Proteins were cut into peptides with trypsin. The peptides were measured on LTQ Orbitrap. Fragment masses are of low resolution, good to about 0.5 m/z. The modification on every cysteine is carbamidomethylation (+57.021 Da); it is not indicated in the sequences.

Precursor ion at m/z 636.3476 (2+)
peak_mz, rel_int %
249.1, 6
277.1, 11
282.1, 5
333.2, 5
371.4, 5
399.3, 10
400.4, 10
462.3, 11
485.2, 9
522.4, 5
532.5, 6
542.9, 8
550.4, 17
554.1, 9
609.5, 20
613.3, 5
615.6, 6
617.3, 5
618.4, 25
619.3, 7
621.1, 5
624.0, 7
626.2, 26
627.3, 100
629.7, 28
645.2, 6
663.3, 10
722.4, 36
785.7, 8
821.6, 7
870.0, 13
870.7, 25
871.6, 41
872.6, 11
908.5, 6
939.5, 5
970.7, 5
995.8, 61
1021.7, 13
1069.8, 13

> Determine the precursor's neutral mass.
(m/z − 1.00728) × 2 = 1270.681 Da.

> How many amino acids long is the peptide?
The peptide is 11 residues long.

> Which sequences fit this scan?
YLSSVLFESVK
Confidence: 99%

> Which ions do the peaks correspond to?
{"249.1": "a(2)", "277.1": "b(2)", "333.2": "y(3)", "462.3": "y(4)", "522.4": "a(5)", "532.5": "b(5)-H2O", "550.4": "b(5)", "609.5": "y(5)", "627.3": "parent-H2O++", "645.2": "b(6)-H2O", "663.3": "b(6)", "722.4": "y(6)", "821.6": "y(7)", "908.5": "y(8)", "939.5": "b(8)", "995.8": "y(9)"}

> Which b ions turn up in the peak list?
b2, b5, b6 and b8.

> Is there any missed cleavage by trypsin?
None present.

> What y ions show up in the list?
y3, y4, y5, y6, y7, y8 and y9.

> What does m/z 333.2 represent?
The peak at m/z 333.2 is assigned to y(3), which represents the last 3 residues (SVK), charge 1+.